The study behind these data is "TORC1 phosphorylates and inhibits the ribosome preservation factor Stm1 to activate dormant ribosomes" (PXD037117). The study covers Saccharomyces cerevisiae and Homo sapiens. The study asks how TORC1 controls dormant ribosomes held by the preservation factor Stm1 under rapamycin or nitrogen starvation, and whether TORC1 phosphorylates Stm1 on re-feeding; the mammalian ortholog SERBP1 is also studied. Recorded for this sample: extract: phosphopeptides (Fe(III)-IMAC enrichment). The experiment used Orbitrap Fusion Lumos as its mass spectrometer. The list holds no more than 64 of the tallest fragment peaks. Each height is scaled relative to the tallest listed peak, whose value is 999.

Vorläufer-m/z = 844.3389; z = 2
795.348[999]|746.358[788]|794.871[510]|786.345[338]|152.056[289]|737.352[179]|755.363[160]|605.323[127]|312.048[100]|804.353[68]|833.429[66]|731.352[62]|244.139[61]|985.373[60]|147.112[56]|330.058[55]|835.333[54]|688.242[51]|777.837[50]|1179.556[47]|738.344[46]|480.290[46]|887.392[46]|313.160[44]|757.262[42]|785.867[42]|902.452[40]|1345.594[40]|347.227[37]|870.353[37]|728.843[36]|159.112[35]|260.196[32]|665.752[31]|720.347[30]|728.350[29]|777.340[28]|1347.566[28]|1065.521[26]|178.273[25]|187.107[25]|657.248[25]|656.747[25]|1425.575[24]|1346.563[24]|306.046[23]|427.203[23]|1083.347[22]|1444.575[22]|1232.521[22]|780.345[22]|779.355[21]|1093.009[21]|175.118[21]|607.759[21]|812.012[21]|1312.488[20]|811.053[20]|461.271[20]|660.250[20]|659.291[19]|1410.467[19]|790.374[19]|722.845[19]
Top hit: RSS(+79.97)NYS(+79.97)LDGSNSLK
Confidence in the match: fairly confident, 95%
Modifications: phosphorylation on S3 and phosphorylation on S6
Calculated mass: 1686.6652 Da
Explained intensity: 37%
Stretches of unproven order: R1-S2, S3-Y5, G9-S10
Peak labels: 147.112 (y1) | 260.196 (y2) | 347.227 (y3) | 461.271 (y4) | 605.323 (y6) | 720.347 (y7) | 833.429 (y8) | 244.139 (b2) | 688.242 (b5) | 1083.347 (b8) | 902.452 (y9-H3PO4) | 1065.521 (y10-H3PO4) | 1179.556 (y11-H3PO4) | 1346.563 (y12-H3PO4) | 313.160 (b3-H3PO4) | 427.203 (b4-H3PO4) | 757.262 (b6-H3PO4) | 870.353 (b7-H3PO4) | 985.373 (b8-H3PO4) | 1410.467 (b12-H2O) | 665.752 (b12-H3PO4^2+) | 660.250 (a5) | 795.348 (precursor-H3PO4^2+) | 835.333 (precursor-H2O^2+) | 1347.566 (y12-H3PO4 isotope)